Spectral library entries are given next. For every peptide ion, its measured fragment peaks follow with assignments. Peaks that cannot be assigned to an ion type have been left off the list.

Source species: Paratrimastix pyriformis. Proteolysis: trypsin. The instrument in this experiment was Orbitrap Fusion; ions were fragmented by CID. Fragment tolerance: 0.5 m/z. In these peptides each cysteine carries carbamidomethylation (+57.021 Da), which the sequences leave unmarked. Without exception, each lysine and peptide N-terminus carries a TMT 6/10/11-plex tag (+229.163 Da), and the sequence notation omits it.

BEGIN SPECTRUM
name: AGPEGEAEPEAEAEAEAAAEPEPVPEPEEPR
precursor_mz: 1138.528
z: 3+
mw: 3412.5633
[970.36, 999] b18++ or b8+
[1275.74, 628] y11+
[1005.78, 508] b19++
[853.33, 360] y7+
[854.35, 225] y7+ 13C
[627.22, 214] y5+
[934.37, 203] b17++ or y8-H2O+
[898.78, 194] b16++
[834.58, 161] b15++
[1049.62, 117] y9+
[628.36, 116] y5+ 13C
[1404.73, 83] y12+
[1396.76, 81] b12+
[1475.85, 60] y13+
[1797.93, 56] b16+ 13C
[1796.81, 49] b16+
[1467.88, 46] b13+
[1281.32, 34] b24++
[1397.59, 33] b12+ 13C
[1267.78, 28] b11+
[1546.70, 27] y14+
[1476.67, 24] y13+ 13C
[770.34, 23] b6+
[1468.88, 23] b13+ 13C
[1867.94, 22] b17+
[756.37, 22] y6+
END SPECTRUM
Reliability: very strong, 99%

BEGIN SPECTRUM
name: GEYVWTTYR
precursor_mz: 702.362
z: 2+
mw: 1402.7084
[678.40, 999] b4+
[693.32, 630] prec-H2O++
[988.67, 566] y7+
[864.44, 559] b5+
[579.26, 389] b3+
[965.50, 388] b6+
[416.29, 379] b2+
[726.42, 268] y5+
[1066.62, 250] b7+
[825.43, 190] y6+
[388.24, 155] a2+
[947.53, 153] b6-H2O+
[1117.62, 128] y8+
[540.26, 127] y4+
[1229.74, 125] b8+
[422.28, 106] y3-NH3+
[836.45, 100] a5+
[287.29, 90] b1+
[551.35, 88] a3+
[523.25, 80] y4-NH3+
[439.26, 74] y3+
[338.27, 67] y2+
[937.53, 35] a6+
[421.32, 30] y3-H2O+
[259.21, 29] a1+
[1038.62, 29] a7+
[1118.58, 20] y8+ 13C
END SPECTRUM
Reliability: very strong, 99%